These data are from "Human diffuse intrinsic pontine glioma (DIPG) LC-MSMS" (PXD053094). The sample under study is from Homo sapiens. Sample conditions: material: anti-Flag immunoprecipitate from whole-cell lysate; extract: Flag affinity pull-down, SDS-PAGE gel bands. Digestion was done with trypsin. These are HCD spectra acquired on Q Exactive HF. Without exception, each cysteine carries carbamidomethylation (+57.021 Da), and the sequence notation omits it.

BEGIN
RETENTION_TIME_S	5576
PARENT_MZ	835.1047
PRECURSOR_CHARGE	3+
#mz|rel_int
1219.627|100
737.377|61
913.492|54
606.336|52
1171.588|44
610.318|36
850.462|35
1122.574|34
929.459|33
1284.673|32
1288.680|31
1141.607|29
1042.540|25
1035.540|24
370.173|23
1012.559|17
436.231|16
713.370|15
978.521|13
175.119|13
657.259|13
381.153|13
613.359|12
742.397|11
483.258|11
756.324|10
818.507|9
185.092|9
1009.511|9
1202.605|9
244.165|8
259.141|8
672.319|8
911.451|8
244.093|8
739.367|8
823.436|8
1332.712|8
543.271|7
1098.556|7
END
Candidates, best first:
1) SVDQLEKEIELPSGQLMGLFNR | very strong, 99%
Molecular formula: C109H179N29O36S
Theoretical neutral mass: 2502.2788 Da
Mass error: +5.4 ppm
Intensity explained: 69%
Cleavages seen: 13 of 21
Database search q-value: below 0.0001
From protein: RNA cytidine acetyltransferase (NAT10, Q9H0A0)
Residues: 876-897
Order not fixed by the main ion series: S1-E6, K7-E8, G18-L19, F20-N21
Labelled peaks: y1 175.119, int(PS) 185.092, int(DQ) 244.093, int(PSGQ) 370.173, y3 436.231, int(PSGQL) 483.258, y5 606.336, y11^2 610.318, b6 672.319, y6 737.377, y7 850.462, b8-H2O 911.451, b8 929.459, y8 978.521, y9 1035.540, b9 1042.540, y10 1122.574, b10 1171.588, y11-NH3 1202.605, y11 1219.627, b11 1284.673, y12 1332.712